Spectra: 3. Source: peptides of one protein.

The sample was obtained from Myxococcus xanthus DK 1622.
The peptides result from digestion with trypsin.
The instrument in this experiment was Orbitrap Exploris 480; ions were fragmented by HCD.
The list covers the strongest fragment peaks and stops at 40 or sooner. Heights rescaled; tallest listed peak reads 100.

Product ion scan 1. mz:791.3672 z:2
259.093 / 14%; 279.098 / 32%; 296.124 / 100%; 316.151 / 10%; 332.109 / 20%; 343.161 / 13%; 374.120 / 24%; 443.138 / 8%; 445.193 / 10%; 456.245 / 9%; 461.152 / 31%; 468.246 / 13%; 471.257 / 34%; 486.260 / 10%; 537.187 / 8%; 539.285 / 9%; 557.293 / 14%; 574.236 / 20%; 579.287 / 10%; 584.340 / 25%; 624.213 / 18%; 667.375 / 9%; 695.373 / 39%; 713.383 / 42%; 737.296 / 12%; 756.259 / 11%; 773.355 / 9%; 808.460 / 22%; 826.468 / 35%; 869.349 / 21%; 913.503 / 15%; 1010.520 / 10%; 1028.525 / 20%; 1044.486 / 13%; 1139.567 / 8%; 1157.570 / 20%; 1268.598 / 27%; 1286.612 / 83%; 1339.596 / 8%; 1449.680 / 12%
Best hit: ELKDAGVLSDEEYN
Est. probability: 99%
Not ruled out: none close
Annotation:
296.124 y2+
869.349 y7+
1339.596 y12+
486.260 b4+
557.293 b5+
713.383 b7+
826.468 b8+
913.503 b9+
1028.525 b10+
1157.570 b11+
579.287 b11++
1286.612 b12+
1449.680 b13+
279.098 y2-NH3+
537.187 y4-NH3+
468.246 b4-H2O+
539.285 b5-H2O+
695.373 b7-H2O+
808.460 b8-H2O+
1010.520 b10-H2O+
1139.567 b11-H2O+
1268.598 b12-H2O+
259.093 internal EE
316.151 internal LSD
332.109 internal SDE
343.161 internal DAGV
374.120 internal DEE
445.193 internal LSDE
461.152 internal SDEE

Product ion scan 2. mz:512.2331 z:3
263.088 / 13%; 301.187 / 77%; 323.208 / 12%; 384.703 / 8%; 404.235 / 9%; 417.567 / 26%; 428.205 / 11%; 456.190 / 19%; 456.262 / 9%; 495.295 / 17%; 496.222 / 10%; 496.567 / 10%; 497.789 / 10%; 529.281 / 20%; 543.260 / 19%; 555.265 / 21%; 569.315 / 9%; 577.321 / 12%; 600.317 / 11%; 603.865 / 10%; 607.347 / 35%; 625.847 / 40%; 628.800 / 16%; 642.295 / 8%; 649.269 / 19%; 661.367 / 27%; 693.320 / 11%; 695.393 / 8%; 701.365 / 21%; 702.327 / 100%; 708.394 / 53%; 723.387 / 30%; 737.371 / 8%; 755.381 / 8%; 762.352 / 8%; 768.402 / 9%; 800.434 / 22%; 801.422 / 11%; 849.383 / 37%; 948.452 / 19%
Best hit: MGNFHVSIKEEDE
Est. probability: 99%
Not ruled out: none close
Annotation:
263.088 y2+
649.269 y5+
762.352 y6+
849.383 y7+
948.452 y8+
543.260 y9++
702.327 y12++
693.320 y12-H2O++

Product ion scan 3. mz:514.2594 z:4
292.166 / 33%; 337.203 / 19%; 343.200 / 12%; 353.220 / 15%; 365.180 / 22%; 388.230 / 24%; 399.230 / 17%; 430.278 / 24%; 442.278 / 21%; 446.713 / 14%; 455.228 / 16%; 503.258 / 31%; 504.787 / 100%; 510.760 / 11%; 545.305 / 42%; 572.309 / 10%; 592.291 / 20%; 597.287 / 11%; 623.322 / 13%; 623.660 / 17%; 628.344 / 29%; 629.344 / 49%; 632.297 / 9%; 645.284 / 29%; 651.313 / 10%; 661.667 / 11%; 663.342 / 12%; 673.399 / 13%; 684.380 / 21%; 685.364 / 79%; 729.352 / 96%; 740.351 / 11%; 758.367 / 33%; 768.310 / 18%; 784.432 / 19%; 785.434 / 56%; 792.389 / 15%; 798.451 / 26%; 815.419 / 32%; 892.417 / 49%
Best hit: ADSAKGDIIYKYPEN[+0.9840]NVR
Est. probability: 95%
Not ruled out: none close
Annotation:
388.230 y3+
503.258 y4+
632.297 y5+
729.352 y6+
365.180 y6++
892.417 y7+
446.713 y7++
510.760 y8++
592.291 y9++
623.322 y16+++
661.667 y17+++
645.284 b7+
758.367 b8+
663.342 b12++
455.228 b5-H2O+
740.351 b8-H2O+
623.660 y16+++ isotope

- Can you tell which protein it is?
  Antifreeze protein (MXAN_5582, Q1D0V2).

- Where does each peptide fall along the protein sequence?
  ADSAKGDIIYKYPENNVR (19-36), MGNFHVSIKEEDE (216-228), ELKDAGVLSDEEYN (326-339).

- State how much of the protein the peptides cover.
  Covered: 45 of 349 residues = 13%.